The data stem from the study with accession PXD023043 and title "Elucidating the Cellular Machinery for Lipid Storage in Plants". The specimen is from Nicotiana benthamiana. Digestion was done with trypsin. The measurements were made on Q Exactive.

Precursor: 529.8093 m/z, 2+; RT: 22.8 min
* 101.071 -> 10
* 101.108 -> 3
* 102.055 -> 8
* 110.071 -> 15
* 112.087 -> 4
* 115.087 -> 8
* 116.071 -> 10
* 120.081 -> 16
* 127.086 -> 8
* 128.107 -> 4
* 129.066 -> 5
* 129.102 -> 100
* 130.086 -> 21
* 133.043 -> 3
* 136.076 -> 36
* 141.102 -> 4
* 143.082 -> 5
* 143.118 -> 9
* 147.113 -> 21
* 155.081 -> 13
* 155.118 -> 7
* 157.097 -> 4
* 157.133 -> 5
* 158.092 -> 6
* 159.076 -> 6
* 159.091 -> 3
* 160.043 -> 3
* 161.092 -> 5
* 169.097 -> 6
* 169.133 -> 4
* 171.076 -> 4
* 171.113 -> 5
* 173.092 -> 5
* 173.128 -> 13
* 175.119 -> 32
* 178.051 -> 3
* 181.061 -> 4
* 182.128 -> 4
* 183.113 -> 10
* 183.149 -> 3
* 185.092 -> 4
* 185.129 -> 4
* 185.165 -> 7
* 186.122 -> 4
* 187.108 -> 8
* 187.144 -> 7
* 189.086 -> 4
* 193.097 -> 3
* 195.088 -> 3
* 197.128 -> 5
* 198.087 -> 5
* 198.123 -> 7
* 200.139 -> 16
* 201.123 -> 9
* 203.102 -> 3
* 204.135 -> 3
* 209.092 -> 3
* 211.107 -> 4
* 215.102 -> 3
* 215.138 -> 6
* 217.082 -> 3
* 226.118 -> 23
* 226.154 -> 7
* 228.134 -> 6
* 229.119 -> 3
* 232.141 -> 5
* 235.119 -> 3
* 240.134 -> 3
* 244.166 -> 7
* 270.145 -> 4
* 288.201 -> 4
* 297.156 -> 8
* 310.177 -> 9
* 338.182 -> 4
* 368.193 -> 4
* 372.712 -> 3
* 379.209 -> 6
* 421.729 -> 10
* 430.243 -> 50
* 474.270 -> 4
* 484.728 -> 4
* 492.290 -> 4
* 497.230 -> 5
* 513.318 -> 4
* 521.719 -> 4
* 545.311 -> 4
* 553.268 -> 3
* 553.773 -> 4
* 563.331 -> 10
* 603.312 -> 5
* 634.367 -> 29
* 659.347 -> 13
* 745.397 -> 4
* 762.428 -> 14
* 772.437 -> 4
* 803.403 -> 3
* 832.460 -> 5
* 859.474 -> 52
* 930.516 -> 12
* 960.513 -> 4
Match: KAPQAALGFR, probability 0.99
Modified residues: none
Chemical formula: C48H79N15O12
Monoisotopic mass: 1057.6033 Da
Error: +0.7 ppm
Intensity explained: 34%
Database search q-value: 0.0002
What each peak is:
- 101.071: immonium Q
- 101.108: a1
- 112.087: immonium R-NH3
- 120.081: immonium F
- 158.092: y1-NH3
- 175.119: y1
- 182.128: b2-H2O
- 183.113: b2-NH3
- 200.139: b2
- 240.134: b5-NH3++
- 297.156: internal APQ
- 368.193: internal APQA
- 379.209: y3
- 421.729: y8-NH3++
- 430.243: y8++
- 492.290: y4
- 563.331: y5
- 634.367: y6
- 745.397: y7-NH3
- 762.428: y7
- 859.474: y8
- 930.516: y9